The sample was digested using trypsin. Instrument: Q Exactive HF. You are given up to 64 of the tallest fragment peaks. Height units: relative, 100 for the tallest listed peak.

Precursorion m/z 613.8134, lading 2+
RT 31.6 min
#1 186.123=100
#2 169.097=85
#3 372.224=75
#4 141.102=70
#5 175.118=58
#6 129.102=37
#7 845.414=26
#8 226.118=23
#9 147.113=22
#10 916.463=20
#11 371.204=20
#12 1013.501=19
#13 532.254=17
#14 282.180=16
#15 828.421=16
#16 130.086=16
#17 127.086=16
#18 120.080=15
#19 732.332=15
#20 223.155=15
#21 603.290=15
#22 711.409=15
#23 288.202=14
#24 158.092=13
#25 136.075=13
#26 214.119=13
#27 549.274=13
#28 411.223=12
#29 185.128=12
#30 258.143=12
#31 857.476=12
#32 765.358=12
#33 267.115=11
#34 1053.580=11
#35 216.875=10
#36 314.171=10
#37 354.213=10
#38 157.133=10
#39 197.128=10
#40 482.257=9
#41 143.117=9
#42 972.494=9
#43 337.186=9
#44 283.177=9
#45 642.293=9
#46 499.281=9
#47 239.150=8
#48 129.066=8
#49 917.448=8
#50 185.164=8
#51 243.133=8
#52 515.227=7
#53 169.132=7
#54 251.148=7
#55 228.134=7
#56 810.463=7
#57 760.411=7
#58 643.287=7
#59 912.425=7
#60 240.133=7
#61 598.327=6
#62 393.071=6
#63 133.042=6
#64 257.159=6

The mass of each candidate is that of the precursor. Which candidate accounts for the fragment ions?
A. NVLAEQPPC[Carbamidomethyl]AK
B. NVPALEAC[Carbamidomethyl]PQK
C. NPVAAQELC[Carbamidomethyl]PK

Choice B, NVPALEAC[Carbamidomethyl]PQK. Matched b and y ions by option: 3 for A, 9 for B and 3 for C.

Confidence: 99%
Assigned peaks: y(1)-18 129.102 | y(1)-17 130.086 | imm C(cam) 133.042 | y(1) 147.113 | a(2) 186.123 | b(2) 214.119 | y(2)-18 257.159 | y(2)-17 258.143 | int PAL 282.180 | a(3) 283.177 | int ALE 314.171 | y(3)-18 354.213 | y(3) 372.224 | int PALE 411.223 | int PALEA 482.257 | y(4)-17 515.227 | y(4) 532.254 | y(5) 603.290 | int PALEAC[Carbamidomethyl] 642.293 | y(6) 732.332 | y(7) 845.414 | y(8) 916.463 | y(9) 1013.501